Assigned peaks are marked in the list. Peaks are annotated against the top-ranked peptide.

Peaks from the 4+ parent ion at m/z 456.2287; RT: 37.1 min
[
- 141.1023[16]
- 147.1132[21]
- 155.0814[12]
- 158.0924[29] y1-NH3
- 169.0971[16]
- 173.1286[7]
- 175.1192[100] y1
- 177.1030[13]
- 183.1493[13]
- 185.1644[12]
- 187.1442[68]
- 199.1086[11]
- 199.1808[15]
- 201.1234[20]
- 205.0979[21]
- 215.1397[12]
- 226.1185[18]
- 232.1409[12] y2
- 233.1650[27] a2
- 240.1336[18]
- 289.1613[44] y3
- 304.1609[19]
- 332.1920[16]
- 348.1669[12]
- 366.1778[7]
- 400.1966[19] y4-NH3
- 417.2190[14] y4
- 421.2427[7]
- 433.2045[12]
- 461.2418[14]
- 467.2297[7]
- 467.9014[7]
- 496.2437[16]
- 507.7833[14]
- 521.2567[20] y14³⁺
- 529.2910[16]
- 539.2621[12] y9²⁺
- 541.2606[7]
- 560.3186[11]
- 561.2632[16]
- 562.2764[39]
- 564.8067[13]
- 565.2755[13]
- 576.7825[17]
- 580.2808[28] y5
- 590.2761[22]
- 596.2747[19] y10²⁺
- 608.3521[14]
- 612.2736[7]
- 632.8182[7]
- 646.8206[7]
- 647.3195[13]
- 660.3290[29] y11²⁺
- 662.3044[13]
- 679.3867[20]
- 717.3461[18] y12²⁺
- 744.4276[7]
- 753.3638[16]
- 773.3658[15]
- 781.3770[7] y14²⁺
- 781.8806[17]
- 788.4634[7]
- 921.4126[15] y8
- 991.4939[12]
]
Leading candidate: IFGANKNRPEDYQGGR (firm, 99%)
Chemical formula: C78H120N26O25 | Monoisotopic mass: 1820.8918 Da | Precursor mass error: -3.3 ppm | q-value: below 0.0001 | Measured neutral mass: 1820.886 Da | Order not fixed by the main ion series: I1-F2, G3-A4, P9-D11

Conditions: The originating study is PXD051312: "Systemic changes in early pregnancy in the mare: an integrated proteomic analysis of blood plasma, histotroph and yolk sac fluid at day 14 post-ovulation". The specimen is from Equus caballus. The proteins underwent trypsin digestion. Precursors were fragmented using HCD.